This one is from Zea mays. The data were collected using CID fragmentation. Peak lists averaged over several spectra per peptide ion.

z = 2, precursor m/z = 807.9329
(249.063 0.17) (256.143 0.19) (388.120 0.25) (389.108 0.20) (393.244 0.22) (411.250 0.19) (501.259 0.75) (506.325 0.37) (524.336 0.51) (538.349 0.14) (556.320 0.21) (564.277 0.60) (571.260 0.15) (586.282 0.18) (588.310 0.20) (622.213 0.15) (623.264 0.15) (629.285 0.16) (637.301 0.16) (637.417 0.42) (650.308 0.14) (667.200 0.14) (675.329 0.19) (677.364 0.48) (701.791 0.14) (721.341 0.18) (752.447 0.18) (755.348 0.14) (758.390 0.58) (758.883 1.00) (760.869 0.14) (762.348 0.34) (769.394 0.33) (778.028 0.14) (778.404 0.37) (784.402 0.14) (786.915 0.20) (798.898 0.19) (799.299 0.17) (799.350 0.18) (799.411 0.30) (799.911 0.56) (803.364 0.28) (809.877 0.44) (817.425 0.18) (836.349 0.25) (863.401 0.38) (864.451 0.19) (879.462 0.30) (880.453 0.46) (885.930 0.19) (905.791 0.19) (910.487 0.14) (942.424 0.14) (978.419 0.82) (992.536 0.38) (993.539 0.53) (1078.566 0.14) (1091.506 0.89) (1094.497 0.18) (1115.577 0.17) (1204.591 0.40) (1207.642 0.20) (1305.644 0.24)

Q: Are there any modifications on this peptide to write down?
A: No, nothing to report.

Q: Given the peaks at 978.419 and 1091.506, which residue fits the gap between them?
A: Gap: 113.087 | Match: leucine or isoleucine (L/I) | Residue mass: 113.084

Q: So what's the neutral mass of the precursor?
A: 1613.851 Da [(m/z − 1.00728) × 2].

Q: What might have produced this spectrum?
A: VPITIIDTSSSPEQK (firm, 99%)

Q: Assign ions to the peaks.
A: b4-H2O (393.244) | b4 (411.250) | y4 (501.259) | b5-H2O (506.325) | b5 (524.336) | internal-PITII (538.349) | y5-NH3 (571.260) | b6 (637.417) | y6 (675.329) | b7 (752.447) | y14++ (758.390) | y14++ M+1 (758.883) | y7 (762.348) | parent-H2O++ (798.898) | parent-NH3++ (799.411) | parent-NH3++ M+1 (799.911) | y8 (863.401) | y9 (978.419) | y10 (1091.506) | y11 (1204.591) | y12 (1305.644)